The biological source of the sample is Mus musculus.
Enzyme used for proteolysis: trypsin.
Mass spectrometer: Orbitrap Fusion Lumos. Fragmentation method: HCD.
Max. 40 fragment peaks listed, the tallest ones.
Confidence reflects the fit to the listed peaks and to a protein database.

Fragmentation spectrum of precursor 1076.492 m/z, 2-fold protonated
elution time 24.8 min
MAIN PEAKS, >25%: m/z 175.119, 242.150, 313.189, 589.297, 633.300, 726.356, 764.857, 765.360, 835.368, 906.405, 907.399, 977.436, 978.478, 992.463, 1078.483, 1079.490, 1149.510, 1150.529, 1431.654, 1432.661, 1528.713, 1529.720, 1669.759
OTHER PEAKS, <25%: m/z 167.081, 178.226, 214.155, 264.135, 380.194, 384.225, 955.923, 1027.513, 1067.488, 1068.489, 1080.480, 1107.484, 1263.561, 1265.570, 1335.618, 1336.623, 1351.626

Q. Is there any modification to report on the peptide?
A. The answer is no.

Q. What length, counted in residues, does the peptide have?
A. Residue count: 19.

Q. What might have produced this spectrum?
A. QLAASSQDMIDHEHPESTR (confident)

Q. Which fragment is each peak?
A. y1 at 175.12, a2 at 214.16, b2 at 242.15, b3 at 313.19, b4 at 384.23, y5 at 589.30, y6 at 726.36, y17²⁺ at 955.92, y8 at 992.46, precursor-H2O²⁺ at 1067.49, y9 at 1107.48, y11 at 1351.63

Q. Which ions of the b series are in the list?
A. b2, b3 and b4.

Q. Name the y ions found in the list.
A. y1, y5, y6, y8, y9, y11 and y17.